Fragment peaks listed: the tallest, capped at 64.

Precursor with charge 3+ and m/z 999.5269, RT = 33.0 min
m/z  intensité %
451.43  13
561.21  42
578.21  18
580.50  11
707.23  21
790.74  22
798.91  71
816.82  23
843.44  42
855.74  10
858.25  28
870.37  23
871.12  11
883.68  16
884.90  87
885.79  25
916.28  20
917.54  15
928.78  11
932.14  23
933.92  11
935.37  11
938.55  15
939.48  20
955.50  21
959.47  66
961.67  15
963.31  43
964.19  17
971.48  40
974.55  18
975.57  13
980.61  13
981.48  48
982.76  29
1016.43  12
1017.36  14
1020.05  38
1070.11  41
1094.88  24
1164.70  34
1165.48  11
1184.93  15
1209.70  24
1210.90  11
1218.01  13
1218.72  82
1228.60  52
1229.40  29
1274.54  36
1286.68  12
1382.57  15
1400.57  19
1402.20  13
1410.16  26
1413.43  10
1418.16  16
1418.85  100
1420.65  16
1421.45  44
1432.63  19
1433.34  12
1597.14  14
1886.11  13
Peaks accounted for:
451.43,y1
580.50,y2
938.55,y5
1164.70,y7
798.91,y8++
884.90,y10++
971.48,y12++
1070.11,y14++
1218.72,y17++
855.74,y18+++
561.21,b3
858.25,b6
959.47,b7
1228.60,b10
1400.57,b12
1094.88,b16++
1382.57,b12-H2O
1229.40,b10 isotope
Peptide: [+304.2071]-GAQPEATPGDGDK[+304.2071]PEETQEK[+304.2071] (firm)
Molecular formula: C109[13C]21H209N27[15N]6O46; Precursor mass error: +1.1 ppm; Intensity explained: 41%; Bonds covered: 12 of 19; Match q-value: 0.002; Protein match: Neutral alpha-glucosidase AB (Ganab, Q8BHN3); Location: 198-217; Organism: Mus musculus; Precursor neutral mass: 2995.559 Da; Cleavage: one end was not made by the enzyme

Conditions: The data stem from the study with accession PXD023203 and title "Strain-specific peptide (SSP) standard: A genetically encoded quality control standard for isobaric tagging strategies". This sample is of Mus musculus origin. Sample conditions: material: liver; mixed channels: liver from 8 mouse strains (129S1/SvImJ, A/J, C57BL/6J, CAST/EiJ, NOD/ShiLtJ, NZO/HlLtJ, PWK/PhJ, WSB/EiJ). The proteins had been digested by trypsin. Acquisition: CID on Orbitrap Eclipse. Fragment masses are of low resolution, good to about 0.5 m/z.